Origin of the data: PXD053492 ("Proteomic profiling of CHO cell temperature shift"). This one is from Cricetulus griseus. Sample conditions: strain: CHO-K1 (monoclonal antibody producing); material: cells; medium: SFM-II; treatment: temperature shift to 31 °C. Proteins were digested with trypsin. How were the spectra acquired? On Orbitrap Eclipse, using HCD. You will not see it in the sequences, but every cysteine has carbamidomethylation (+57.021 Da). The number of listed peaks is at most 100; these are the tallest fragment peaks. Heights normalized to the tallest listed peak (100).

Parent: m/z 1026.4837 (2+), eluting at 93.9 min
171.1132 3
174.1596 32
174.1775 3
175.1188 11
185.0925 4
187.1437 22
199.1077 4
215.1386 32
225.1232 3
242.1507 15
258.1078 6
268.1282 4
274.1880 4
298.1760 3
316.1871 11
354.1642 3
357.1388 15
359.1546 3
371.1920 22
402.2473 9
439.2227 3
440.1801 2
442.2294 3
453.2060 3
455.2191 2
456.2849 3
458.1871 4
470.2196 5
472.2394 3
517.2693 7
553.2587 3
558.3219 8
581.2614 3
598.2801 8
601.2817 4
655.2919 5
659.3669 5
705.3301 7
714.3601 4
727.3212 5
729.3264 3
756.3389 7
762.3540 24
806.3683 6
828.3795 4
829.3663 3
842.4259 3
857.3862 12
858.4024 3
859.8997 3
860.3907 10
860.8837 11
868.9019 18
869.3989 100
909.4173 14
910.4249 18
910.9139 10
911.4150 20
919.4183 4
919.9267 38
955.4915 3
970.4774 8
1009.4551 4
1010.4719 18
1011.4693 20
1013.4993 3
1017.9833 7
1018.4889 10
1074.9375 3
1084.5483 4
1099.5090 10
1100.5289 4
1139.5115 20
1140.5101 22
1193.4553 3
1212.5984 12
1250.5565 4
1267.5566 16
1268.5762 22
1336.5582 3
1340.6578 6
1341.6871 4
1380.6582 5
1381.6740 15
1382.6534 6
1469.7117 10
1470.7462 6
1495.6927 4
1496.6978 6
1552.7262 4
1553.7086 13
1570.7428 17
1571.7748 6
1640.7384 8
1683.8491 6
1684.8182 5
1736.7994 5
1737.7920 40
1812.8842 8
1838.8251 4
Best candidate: TLTPSGDLQETFGGMDQVR (confidence 99%)
Modified residues: none; Formula: C86H138N24O32S; Error: -4.9 ppm; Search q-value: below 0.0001; Residues the ladder does not order: T1-L2, P4-S5, G14-M15
Marked peaks: {"y(1)": 175.1188, "a(2)": 187.1437, "b(2)": 215.1386, "y(2)": 274.1880, "b(3)-H2O": 298.1760, "b(3)": 316.1871, "int. PSGD": 357.1388, "int. QET": 359.1546, "int. LQE": 371.1920, "y(3)": 402.2473, "int. LQET": 472.2394, "y(4)": 517.2693, "int. PSGDLQ": 598.2801, "y(6)": 705.3301, "y(7)": 762.3540, "y(16)-H2O 2+": 859.8997, "y(16)-NH3 2+": 860.3907, "y(16) 2+": 868.9019, "y(8)": 909.4173, "y(17)-H2O 2+": 910.4249, "y(17)-NH3 2+": 910.9139, "y(17)-NH3 2+ M+1": 911.4150, "y(17) 2+": 919.4183, "y(9)": 1010.4719, "y(9) M+1": 1011.4693, "prec-NH3 2+": 1017.9833, "prec-NH3 2+ M+1": 1018.4889, "y(10)": 1139.5115, "y(10) M+1": 1140.5101, "y(11)-NH3": 1250.5565, "y(11)": 1267.5566, "y(12)": 1380.6582, "y(13)": 1495.6927, "y(13) M+1": 1496.6978, "y(14)": 1552.7262, "y(16)": 1736.7994}